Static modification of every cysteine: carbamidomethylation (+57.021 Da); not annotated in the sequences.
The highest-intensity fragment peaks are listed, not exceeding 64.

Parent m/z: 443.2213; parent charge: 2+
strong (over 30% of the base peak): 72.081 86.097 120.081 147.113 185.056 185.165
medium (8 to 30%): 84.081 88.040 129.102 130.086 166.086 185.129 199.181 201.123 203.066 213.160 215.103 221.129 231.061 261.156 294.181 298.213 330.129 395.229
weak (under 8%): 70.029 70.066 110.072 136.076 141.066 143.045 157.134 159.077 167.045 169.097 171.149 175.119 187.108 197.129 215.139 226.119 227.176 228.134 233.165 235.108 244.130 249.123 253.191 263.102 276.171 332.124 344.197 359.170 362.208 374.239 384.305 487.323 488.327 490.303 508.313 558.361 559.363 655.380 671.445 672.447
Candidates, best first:
#1 DDFLTFK (prob. 98%)
Mods: none; Chemical formula: C42H60N8O13; Monoisotopic mass: 884.4280 Da; Share of listed intensity explained: 52%; Backbone bonds with an ion: 5 of 6; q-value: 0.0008; Neutral mass: 884.428 Da
Assigned peaks:
y1 147.113
y2 294.181
y3 395.229
y4 508.313
y5 655.380
b2 231.061
y1-H2O 129.102
y1-NH3 130.086
y2-H2O 276.171
y4-H2O 490.303
a1 88.040
a2 203.066
int. LT-H2O 197.129
int. LT 215.139
int. TF-CO 221.129
int. DF-CO 235.108
int. TF 249.123
int. DF 263.102
int. FLT-H2O 344.197
int. FLT 362.208
imm(K-NH3) 84.081
imm(L/I) 86.097
imm(F) 120.081
Probable second peptide in the scan: VLLALINK/2 at m/z 442.30, with b2 213.160, y2 261.156, y3 374.239, y4 487.323, y5 558.361, y6 671.445

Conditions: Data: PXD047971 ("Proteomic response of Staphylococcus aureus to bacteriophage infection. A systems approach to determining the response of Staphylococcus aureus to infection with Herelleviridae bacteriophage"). The sample material stems from Staphylococcus aureus. Sample details: strain: SA191REV (sequence type 239); material: cells; medium: LB. Protein cleavage by trypsin. Note that the instrument was Q Exactive HF.